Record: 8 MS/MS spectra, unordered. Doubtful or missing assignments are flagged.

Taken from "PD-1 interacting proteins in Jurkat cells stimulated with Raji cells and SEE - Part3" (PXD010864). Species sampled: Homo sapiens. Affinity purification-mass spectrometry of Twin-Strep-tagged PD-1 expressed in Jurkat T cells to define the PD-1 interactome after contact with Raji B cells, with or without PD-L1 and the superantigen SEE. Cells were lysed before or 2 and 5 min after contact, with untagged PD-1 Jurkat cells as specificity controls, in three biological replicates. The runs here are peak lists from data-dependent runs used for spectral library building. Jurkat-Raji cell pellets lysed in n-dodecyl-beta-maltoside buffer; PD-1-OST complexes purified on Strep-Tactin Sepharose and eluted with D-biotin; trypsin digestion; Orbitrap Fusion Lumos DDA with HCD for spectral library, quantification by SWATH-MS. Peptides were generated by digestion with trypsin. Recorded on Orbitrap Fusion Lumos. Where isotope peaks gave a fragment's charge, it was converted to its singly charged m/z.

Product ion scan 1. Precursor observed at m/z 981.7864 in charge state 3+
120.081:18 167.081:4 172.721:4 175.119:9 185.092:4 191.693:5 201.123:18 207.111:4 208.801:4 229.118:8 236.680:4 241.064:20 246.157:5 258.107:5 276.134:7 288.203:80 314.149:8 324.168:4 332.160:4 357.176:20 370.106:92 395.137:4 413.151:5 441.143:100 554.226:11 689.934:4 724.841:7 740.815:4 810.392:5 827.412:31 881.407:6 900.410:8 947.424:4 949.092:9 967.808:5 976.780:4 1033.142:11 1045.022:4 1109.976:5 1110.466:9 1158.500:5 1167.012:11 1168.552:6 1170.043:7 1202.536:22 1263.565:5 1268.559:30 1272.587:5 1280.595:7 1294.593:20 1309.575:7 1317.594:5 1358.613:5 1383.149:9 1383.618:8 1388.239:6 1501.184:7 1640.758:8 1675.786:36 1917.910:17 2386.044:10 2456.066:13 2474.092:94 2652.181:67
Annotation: 175.119 is y1; 827.412 is y7; 1268.559 is y10; 1109.976 is y18++; 2474.092 is y21; 229.118 is b2; 357.176 is b3; 1675.786 is b15; 810.392 is y7-NH3; 2386.044 is y20-NH3; 2456.066 is y21-H2O; 201.123 is a2
Suggested sequence: VEQIAAIAQELNELDYYDSHNVNTR plus a calcium ion in place of two protons (+37.947 Da), site not determined
Assignment confidence: 40%
Neutral mass: 2942.337 Da

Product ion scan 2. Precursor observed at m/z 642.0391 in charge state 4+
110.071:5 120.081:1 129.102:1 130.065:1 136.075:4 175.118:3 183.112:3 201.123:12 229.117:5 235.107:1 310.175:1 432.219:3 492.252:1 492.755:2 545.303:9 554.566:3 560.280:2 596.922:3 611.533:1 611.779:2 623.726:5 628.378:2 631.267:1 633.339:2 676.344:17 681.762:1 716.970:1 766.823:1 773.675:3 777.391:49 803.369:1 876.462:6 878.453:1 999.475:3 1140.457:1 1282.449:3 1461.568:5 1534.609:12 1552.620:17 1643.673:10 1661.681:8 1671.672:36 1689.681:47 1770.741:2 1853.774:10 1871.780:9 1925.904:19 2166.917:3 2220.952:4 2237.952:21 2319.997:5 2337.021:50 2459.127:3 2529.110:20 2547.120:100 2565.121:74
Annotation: 175.118 is y1; 432.219 is y3; 545.303 is y4; 676.344 is y5; 777.391 is y6; 876.462 is y7; 1643.673 is y13; 2166.917 is y18; 2237.952 is y19; 2337.021 is y20; 229.117 is b2; 1552.620 is b14; 1689.681 is b15; 596.922 is b16+++; 2319.997 is y20-NH3; 310.175 is b3-H2O; 1534.609 is b14-H2O; 1671.672 is b15-H2O; 1770.741 is b16-H2O; 1871.780 is b17-H2O; 201.123 is a2; 1661.681 is a15; 2565.121 is precursor; 110.071 is immonium H; 136.075 is immonium Y
Suggested sequence: EVVAGSHELGQDYEHVTMLQER plus a calcium ion in place of two protons (+37.947 Da), site not determined
Assignment confidence: 90%
Neutral mass: 2564.127 Da

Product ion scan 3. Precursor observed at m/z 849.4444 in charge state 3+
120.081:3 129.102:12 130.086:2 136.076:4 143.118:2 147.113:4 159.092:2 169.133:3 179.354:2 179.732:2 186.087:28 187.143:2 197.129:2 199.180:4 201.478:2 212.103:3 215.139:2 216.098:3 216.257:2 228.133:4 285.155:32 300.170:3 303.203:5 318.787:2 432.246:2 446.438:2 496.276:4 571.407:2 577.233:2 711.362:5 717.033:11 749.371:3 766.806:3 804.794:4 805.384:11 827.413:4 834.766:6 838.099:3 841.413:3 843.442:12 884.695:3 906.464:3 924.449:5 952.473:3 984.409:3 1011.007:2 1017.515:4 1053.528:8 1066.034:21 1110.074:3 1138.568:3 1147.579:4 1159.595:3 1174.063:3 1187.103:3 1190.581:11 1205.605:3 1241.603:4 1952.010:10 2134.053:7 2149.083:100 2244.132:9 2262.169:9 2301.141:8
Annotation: 147.113 is y1; 303.203 is y3; 432.246 is y4; 2149.083 is y19; 2262.169 is y20; 186.087 is b2; 285.155 is b3; 749.371 is b14++; 1952.010 is b18; 2244.132 is b20; 2301.141 is b21; 129.102 is y1-H2O; 130.086 is y1-NH3; 1017.515 is y18-H2O++; 1066.034 is y19-H2O++; 843.442 is precursor-H2O+++; 187.143 is TL-CO internal; 197.129 is TL-H2O internal; 215.139 is TL internal; 216.098 is NT internal; 228.133 is QV internal; 136.076 is immonium Y
Suggested sequence: GQVLPAHTLLNTVDVELIYEGVK, carrying a calcium ion in place of two protons (+37.947 Da) at an undetermined site
Assignment confidence: 40%
Neutral mass: 2545.311 Da

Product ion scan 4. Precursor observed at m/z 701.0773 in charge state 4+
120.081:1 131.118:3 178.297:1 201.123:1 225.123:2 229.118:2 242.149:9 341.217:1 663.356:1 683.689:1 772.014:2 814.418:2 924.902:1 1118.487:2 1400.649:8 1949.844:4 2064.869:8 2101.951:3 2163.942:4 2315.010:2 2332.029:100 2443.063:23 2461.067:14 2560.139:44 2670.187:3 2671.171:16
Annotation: 663.356 is y6; 924.902 is y17++; 1949.844 is y18; 2064.869 is y19; 2163.942 is y20; 2332.029 is y22; 2461.067 is y23; 2560.139 is y24; 242.149 is b2; 341.217 is b3; 2315.010 is y22-NH3; 2443.063 is y23-H2O; 2670.187 is y25-H2O; 2671.171 is y25-NH3; 225.123 is b2-NH3; 201.123 is VE-CO internal; 229.118 is VE internal; 120.081 is immonium F
Suggested sequence: LQVEPAVDTSGVQC(cam)YGPGIEGQGVFR + a calcium ion in place of two protons (+37.947 Da) (site open)
Assignment confidence: 40%
Neutral mass: 2800.280 Da

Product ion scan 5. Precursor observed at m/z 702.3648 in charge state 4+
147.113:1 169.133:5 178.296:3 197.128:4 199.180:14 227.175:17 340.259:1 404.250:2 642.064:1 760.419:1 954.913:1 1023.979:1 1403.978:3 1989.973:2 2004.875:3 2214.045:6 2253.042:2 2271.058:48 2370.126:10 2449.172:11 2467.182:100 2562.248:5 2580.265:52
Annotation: 147.113 is y1; 404.250 is y4; 760.419 is y7; 2214.045 is y20; 2271.058 is y21; 2370.126 is y22; 2467.182 is y23; 2580.265 is y24; 227.175 is b2; 340.259 is b3; 2253.042 is y21-H2O; 2449.172 is y23-H2O; 2562.248 is y24-H2O; 199.180 is a2; 169.133 is PV-CO internal; 197.128 is PV internal
Suggested sequence: LILPVGPAGGNQMLEQYDKLQDGSIK with a sodium ion in place of a proton (+21.982 Da); the site is not settled
Assignment confidence: 40%
Neutral mass: 2805.430 Da

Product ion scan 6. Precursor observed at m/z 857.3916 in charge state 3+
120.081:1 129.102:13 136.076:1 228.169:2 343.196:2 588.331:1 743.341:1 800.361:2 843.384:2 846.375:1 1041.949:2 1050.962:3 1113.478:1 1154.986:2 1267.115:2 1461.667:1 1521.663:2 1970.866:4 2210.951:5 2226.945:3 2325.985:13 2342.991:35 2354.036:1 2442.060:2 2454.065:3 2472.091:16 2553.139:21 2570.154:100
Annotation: 588.331 is y5; 800.361 is y14++; 1970.866 is y17; 2342.991 is y20; 228.169 is b2; 343.196 is b3; 129.102 is y1-H2O; 1041.949 is y18-NH3++; 2210.951 is y19-NH3; 2325.985 is y20-NH3; 2454.065 is y21-NH3; 2570.154 is precursor
Suggested sequence: VKDQEEELDEQAGTIQMLEQAK plus a calcium ion in place of two protons (+37.947 Da), site not determined
Assignment confidence: 40%
Neutral mass: 2569.153 Da

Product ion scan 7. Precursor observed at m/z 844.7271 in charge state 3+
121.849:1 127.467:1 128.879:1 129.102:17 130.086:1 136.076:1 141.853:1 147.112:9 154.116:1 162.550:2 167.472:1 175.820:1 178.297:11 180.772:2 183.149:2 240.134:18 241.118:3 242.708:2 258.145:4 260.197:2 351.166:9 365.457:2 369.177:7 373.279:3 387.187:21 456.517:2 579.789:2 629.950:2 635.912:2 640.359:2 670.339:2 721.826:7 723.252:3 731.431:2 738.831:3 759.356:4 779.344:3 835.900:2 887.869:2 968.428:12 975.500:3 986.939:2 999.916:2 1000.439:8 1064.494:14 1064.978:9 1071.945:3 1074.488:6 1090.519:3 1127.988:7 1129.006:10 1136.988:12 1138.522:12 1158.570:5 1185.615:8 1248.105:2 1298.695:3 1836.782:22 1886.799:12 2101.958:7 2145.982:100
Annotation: 147.112 is y1; 260.197 is y2; 373.279 is y3; 731.431 is y7; 975.500 is y9; 1090.519 is y10; 1836.782 is y17; 968.428 is y18++; 2145.982 is y20; 258.145 is b2; 387.187 is b3; 721.826 is b13++; 779.344 is b14++; 1136.988 is b21++; 129.102 is y1-H2O; 130.086 is y1-NH3; 1064.494 is y20-H2O++; 1064.978 is y20-NH3++; 1129.006 is y21-H2O++; 240.134 is b2-H2O; 241.118 is b2-NH3; 369.177 is b3-H2O; 1071.945 is b20-NH3++; 1127.988 is b21-H2O++; 136.076 is immonium Y
Suggested sequence: EKEPIVGSTDYGKDEDSAEALLK with a calcium ion in place of two protons (+37.947 Da); the site is not settled
Assignment confidence: 40%
Neutral mass: 2531.159 Da

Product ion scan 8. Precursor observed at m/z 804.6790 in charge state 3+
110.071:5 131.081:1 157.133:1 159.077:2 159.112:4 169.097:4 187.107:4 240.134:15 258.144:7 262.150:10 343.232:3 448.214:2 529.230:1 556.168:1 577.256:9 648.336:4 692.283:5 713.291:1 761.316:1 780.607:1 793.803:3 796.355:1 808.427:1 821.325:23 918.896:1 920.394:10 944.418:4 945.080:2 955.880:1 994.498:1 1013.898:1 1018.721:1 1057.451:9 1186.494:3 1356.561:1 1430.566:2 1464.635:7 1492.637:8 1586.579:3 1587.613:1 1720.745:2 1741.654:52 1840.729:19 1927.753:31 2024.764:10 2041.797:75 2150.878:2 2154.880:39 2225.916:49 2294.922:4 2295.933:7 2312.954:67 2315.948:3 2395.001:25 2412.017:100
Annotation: no ion series assigned
Suggested sequence: unassigned
Neutral mass: 2411.015 Da